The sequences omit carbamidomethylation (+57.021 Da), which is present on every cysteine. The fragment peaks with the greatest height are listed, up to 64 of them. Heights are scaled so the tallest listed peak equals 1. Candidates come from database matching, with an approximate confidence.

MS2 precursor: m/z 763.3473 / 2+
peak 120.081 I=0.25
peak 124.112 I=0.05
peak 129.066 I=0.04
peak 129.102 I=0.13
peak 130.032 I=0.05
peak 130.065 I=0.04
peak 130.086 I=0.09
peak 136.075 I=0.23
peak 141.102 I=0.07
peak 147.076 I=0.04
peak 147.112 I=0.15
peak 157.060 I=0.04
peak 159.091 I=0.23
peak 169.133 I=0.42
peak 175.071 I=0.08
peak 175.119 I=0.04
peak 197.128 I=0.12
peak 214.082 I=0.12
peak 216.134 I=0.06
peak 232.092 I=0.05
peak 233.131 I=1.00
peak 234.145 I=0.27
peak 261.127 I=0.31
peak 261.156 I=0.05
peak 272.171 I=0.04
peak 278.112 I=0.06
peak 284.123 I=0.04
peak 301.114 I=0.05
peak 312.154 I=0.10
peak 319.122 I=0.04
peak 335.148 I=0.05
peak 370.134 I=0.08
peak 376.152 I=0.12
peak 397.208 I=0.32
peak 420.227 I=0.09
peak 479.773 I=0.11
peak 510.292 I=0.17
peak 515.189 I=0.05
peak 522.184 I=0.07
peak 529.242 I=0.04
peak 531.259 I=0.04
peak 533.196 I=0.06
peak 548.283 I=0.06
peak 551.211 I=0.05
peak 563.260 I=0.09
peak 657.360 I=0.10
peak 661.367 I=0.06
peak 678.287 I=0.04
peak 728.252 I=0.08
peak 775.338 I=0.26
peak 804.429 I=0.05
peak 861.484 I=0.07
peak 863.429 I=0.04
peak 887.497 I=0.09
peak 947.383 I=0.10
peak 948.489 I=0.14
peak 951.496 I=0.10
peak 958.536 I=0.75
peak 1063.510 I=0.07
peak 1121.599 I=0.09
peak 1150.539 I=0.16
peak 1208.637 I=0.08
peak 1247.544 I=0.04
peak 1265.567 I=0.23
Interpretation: M[Oxidation]LDSDGSFFLYSK - very strong
PTMs: oxidation on M1; Elemental formula: C69H100N14O23S; Matched intensity: 49%; Bonds covered: 10 of 12; Observed mass: 1524.680 Da
Peak labels:
147.112: y1
234.145: y2
397.208: y3
510.292: y4
657.360: y5
804.429: y6
948.489: y8
1063.510: y9
1150.539: y10
1265.567: y11
261.127: b2
376.152: b3
129.102: y1-H2O
130.086: y1-NH3
216.134: y2-H2O
197.128: b2-CH4SO
312.154: b3-CH4SO
233.131: a2
120.081: immonium F
136.075: immonium Y

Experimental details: Biological source: Homo sapiens. The sample: material: urine; clinical group: healthy; extract: protein fraction (ultrafiltration retentate, digested); fraction: fraction 3-5; method: LC-MS/MS, Q Exactive. The fragments were produced by HCD.